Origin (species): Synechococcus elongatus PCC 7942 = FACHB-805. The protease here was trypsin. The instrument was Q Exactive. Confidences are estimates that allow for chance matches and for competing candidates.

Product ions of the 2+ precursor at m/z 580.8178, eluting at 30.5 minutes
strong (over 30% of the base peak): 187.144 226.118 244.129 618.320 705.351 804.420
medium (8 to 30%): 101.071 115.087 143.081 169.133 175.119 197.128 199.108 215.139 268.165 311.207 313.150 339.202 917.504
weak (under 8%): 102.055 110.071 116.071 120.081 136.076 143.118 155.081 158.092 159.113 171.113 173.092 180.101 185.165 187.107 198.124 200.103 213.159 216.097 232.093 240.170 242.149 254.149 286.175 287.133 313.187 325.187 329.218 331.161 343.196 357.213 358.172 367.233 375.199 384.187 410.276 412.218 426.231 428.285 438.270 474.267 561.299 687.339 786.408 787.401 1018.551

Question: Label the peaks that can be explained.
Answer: y1 175.119, y3 375.199, y4 474.267, y5 561.299, y6 618.320, y7 705.351, y8 804.420, y9 917.504, y10 1018.551, b2 143.081, b3 244.129, b4 357.213, y1-NH3 158.092, y2-NH3 287.133, y3-NH3 358.172, y7-H2O 687.339, y8-H2O 786.408, y8-NH3 787.401, b3-H2O 226.118, b4-H2O 339.202, b5-H2O 438.270, a2 115.087, a4 329.218, VA-CO internal 143.118, AT-H2O internal 155.081, VS-CO internal 159.113, VA internal 171.113, AT internal 173.092, IV-CO internal 185.165, VS internal 187.107, TI-CO internal 187.144, TI-H2O internal 197.128, IV internal 213.159, TI internal 215.139, SGS internal 232.093, ATI-H2O internal 268.165, ATI internal 286.175, VSGS internal 331.161, imm. E 102.055

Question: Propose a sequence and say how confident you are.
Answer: AATIVSGSVAER
Match confidence: 99%
Lower-ranked matches: -

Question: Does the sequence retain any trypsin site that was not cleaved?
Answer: Zero missed sites.